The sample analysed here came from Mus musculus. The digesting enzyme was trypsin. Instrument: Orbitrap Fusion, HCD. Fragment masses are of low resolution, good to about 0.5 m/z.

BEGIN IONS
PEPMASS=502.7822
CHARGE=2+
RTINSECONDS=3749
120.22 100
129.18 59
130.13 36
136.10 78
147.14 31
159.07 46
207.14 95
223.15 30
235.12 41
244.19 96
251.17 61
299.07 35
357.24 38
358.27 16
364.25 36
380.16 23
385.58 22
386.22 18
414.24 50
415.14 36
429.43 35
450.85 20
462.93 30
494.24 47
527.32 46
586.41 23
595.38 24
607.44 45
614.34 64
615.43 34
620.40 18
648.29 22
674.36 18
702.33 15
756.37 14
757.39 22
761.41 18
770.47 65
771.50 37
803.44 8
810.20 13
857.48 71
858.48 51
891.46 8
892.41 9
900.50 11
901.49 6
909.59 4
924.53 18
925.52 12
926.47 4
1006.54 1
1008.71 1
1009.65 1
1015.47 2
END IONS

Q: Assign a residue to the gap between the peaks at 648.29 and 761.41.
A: The match is leucine or isoleucine (L/I): gap 113.12, residue mass 113.08.

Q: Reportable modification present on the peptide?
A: Modifications to report: none.

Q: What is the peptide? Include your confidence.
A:
#1 FSYLHLPK (confidence 99%)

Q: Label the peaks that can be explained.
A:
- y1, 147.14
- y2, 244.19
- y3, 357.24
- y5, 607.44
- y6, 770.47
- y6++, 386.22
- y7, 857.48
- y7++, 429.43
- b2, 235.12
- b5, 648.29
- b6, 761.41
- y1-H2O, 129.18
- b3-H2O, 380.16
- a2, 207.14
- imm. Y, 136.10
- y6 iso1, 771.50

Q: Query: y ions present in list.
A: y1, y2, y3, y5, y6 and y7.